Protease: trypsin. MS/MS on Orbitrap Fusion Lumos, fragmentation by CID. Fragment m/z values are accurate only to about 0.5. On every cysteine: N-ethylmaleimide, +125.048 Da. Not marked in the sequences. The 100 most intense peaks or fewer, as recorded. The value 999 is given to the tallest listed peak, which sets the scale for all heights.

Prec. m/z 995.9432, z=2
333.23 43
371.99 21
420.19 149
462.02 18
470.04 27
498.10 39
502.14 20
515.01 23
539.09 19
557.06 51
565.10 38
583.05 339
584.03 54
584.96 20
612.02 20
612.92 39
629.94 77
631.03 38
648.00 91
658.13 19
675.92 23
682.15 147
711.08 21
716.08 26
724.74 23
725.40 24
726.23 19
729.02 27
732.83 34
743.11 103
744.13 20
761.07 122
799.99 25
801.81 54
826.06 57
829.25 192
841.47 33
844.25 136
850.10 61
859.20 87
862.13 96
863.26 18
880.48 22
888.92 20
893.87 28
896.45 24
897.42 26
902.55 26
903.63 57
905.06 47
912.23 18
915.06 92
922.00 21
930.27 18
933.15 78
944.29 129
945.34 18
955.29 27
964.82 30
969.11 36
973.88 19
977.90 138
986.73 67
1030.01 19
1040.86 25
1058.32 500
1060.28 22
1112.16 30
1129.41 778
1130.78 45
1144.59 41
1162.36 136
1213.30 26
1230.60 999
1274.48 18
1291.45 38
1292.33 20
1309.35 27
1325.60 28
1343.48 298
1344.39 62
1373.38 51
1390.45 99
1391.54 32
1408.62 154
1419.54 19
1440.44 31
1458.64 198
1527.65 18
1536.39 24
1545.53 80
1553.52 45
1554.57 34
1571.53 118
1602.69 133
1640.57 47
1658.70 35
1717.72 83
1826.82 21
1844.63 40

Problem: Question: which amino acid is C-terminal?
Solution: That is lysine (K).

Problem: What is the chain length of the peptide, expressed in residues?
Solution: Residues: 17.

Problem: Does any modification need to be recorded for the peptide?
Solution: No, none to report.

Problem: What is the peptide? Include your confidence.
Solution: WSDGSDLTANDFVYSWK
Estimated confidence: confident, 99%
Also possible: -

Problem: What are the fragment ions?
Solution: 333.23 y2, 420.19 y3, 583.05 y4, 682.15 y5, 829.25 y6, 944.29 y7, 1058.32 y8, 1129.41 y9, 1230.60 y10, 1343.48 y11, 1458.64 y12, 1545.53 y13, 1602.69 y14, 801.81 y14^2, 1717.72 y15, 859.20 y15^2, 648.00 b6, 761.07 b7, 862.13 b8, 933.15 b9, 1162.36 b11, 1309.35 b12, 1408.62 b13, 1571.53 b14, 1658.70 b15, 1844.63 b16, 1325.60 y11-H2O, 1440.44 y12-H2O, 1527.65 y13-H2O, 515.01 b5-H2O, 629.94 b6-H2O, 743.11 b7-H2O, 844.25 b8-H2O, 915.06 b9-H2O, 1291.45 b12-H2O, 1390.45 b13-H2O, 1553.52 b14-H2O, 1640.57 b15-H2O, 584.03 y4 isotope, 631.03 b6-H2O isotope, 744.13 b7-H2O isotope, 863.26 b8 isotope, 945.34 y7 isotope, 1344.39 y11 isotope